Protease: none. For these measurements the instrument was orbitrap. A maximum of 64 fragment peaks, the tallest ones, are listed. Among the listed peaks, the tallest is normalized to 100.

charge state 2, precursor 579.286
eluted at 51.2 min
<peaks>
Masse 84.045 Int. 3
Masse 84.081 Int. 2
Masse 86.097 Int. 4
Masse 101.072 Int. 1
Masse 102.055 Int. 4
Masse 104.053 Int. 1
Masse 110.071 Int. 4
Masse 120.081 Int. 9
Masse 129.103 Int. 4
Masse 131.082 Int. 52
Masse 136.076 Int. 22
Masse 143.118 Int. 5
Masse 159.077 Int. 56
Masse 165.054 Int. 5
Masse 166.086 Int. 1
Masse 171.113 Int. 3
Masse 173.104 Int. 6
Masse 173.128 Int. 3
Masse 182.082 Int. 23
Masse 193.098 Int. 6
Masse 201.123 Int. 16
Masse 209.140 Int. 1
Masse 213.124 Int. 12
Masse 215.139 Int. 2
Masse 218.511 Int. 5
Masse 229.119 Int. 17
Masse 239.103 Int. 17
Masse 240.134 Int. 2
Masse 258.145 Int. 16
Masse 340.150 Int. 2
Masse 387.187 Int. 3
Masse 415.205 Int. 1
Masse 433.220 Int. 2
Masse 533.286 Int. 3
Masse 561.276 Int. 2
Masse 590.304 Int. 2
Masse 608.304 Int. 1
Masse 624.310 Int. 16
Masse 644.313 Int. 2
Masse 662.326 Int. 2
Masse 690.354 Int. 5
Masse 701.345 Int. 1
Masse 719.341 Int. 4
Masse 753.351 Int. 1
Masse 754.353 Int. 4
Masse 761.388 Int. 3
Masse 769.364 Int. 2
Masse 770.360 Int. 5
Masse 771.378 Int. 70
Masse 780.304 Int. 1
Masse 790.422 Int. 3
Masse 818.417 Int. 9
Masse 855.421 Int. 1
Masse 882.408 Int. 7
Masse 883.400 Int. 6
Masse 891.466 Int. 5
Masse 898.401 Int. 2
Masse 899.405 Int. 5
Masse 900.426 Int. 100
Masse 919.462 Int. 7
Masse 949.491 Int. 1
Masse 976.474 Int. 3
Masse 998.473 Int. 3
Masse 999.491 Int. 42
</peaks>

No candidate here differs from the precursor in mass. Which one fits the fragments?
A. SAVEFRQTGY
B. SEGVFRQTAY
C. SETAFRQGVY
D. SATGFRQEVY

SAVEFRQTGY, candidate A.

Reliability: secure, 99%
Peak identities: 84.045 [E-H2O immonium], 101.072 [Q immonium], 102.055 [E immonium], 120.081 [F immonium], 131.082 [a(2)], 136.076 [Y immonium], 143.118 [int AV-CO], 159.077 [b(2)], 171.113 [int AV], 182.082 [y(1)], 201.123 [int VE-CO], 229.119 [int VE], 239.103 [y(2)], 240.134 [b(3)-H2O], 258.145 [b(3)], 340.150 [y(3)], 387.187 [b(4)], 433.220 [int EFR], 533.286 [int FRQT], 561.276 [int EFRQ], 624.310 [y(5)], 690.354 [b(6)], 754.353 [y(6)-NH3], 771.378 [y(6)], 790.422 [a(7)], 818.417 [b(7)], 882.408 [y(7)-H2O], 883.400 [y(7)-NH3], 891.466 [a(8)], 900.426 [y(7)], 919.462 [b(8)], 976.474 [b(9)], 999.491 [y(8)]